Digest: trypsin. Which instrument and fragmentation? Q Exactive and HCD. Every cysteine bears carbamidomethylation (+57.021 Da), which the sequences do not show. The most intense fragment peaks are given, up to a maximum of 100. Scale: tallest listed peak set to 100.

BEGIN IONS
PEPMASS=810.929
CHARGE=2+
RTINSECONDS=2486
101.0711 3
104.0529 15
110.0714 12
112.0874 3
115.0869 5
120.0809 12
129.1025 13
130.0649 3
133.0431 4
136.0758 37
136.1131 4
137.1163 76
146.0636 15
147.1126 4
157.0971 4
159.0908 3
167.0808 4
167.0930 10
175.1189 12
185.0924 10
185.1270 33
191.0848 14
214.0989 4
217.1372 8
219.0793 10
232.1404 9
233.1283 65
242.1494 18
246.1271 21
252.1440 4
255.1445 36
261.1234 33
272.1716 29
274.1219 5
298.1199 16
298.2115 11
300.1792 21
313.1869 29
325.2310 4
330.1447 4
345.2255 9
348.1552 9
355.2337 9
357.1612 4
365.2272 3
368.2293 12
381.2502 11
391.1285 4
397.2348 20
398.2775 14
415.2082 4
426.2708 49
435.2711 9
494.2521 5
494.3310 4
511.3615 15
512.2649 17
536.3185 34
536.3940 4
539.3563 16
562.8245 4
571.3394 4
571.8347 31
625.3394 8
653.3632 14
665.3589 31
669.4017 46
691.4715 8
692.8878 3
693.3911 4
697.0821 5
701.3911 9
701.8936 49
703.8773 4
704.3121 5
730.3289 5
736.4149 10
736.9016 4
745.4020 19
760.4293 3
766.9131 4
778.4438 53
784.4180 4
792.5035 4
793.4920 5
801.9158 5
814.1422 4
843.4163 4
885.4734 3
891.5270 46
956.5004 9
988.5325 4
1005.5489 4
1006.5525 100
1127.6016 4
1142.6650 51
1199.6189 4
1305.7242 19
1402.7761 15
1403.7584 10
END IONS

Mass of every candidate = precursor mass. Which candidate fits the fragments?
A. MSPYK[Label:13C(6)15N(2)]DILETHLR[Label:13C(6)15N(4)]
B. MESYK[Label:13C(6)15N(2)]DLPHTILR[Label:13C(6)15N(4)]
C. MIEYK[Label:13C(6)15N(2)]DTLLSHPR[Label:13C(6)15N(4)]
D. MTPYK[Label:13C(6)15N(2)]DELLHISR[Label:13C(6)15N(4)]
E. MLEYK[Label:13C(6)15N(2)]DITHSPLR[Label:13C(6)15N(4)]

Answer: A
Matched b and y ions per candidate: 19 for A, 3 for B, 2 for C, 3 for D and 3 for E.

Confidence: 99%
Assigned peaks: 104.0529 [imm M], 110.0714 [imm H], 136.0758 [imm Y], 157.0971 [SP-CO internal], 167.0808 [SP-H2O internal], 185.0924 [SP internal], 185.1270 [y1], 191.0848 [a2], 219.0793 [b2], 233.1283 [PY-CO internal], 252.1440 [K[Label:13C(6)15N(2)]D internal], 261.1234 [PY internal], 298.1199 [b3-H2O], 298.2115 [y2], 300.1792 [YK[Label:13C(6)15N(2)] internal], 330.1447 [SPY-H2O internal], 348.1552 [SPY internal], 365.2272 [K[Label:13C(6)15N(2)]DI internal], 397.2348 [PYK[Label:13C(6)15N(2)] internal], 415.2082 [YK[Label:13C(6)15N(2)]D internal], 435.2711 [y3], 536.3185 [y4], 562.8245 [y9-H2O^2], 571.8347 [y9^2], 625.3394 [PYK[Label:13C(6)15N(2)]DI internal], 653.3632 [y10^2], 665.3589 [y5], 692.8878 [y11-H2O^2], 693.3911 [y11-H2O^2 isotope], 701.8936 [y11^2], 730.3289 [b6], 736.9016 [y12-NH3^2], 745.4020 [y12^2], 760.4293 [y6-H2O], 778.4438 [y6], 801.9158 [precursor-H2O^2], 843.4163 [b7], 891.5270 [y7], 956.5004 [b8], 1006.5525 [y8], 1142.6650 [y9], 1305.7242 [y10], 1402.7761 [y11]